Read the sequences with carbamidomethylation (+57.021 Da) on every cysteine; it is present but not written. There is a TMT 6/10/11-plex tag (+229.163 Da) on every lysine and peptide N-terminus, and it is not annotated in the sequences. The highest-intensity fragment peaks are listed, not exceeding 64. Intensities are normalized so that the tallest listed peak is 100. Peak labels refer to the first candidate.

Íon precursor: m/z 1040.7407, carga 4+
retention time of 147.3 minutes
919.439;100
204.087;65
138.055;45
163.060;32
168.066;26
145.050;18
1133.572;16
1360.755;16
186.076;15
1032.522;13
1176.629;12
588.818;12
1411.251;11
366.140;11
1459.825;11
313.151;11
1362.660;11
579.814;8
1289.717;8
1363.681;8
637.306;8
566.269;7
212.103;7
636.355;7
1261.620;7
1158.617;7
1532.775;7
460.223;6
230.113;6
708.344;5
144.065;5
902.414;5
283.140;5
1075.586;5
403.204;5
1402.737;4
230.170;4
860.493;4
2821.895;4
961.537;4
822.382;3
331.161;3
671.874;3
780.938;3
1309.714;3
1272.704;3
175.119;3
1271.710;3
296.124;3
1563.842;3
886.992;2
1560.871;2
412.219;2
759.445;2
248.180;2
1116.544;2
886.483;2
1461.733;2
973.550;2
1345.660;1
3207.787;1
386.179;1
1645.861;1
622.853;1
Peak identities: 919.439 y8; 204.087 ox HexNAc; 138.055 ox HexNAc fragment; 168.066 ox HexNAc-2H2O; 1133.572 y10; 186.076 ox HexNAc-H2O; 1032.522 y9; 1411.251 Y1++; 366.140 ox HexHexNAc; 313.151 int TQT-H2O; 1362.660 y12; 637.306 y5; 566.269 y4; 212.103 int PN; 1261.620 y11; 1532.775 y14; 460.223 y8++; 230.113 int TQ; 708.344 y6; 144.065 ox HexNAc fragment; 902.414 y8-NH3; 283.140 int PNA; 403.204 y3; 230.170 cleaved tag; 822.382 y7; 331.161 int TQT; 1309.714 Y0++; 175.119 y1; 1116.544 y10-NH3; 1461.733 y13; 973.550 b7; 1345.660 y12-NH3; 386.179 y3-NH3; 1645.861 y15
Peptide call: VN[Glycan:HexNAc2Hex7]LTTNTIAVTQTLPNAAYNNR via the M+1 peak
Est. probability: 0.90
Could also be: none
Modifications: an N-glycan of composition HexNAc2Hex7 on N2
Calculated mass: 4157.9312 Da
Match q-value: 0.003
Protein match: Olfactomedin-4 (OLFM4, Q6UX06)
Protein positions: 351-372

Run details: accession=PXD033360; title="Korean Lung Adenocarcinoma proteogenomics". Sample: Homo sapiens. Conditions of this sample: material: lung tissue; clinical group: never-smoker lung adenocarcinoma without EGFR or ALK alteration; extract: tryptic peptides, high-pH reversed-phase fraction, global proteome; fraction: 4. Proteins were proteolysed with trypsin. The peptide ions were fragmented by HCD; the mass spectrometer was Q Exactive.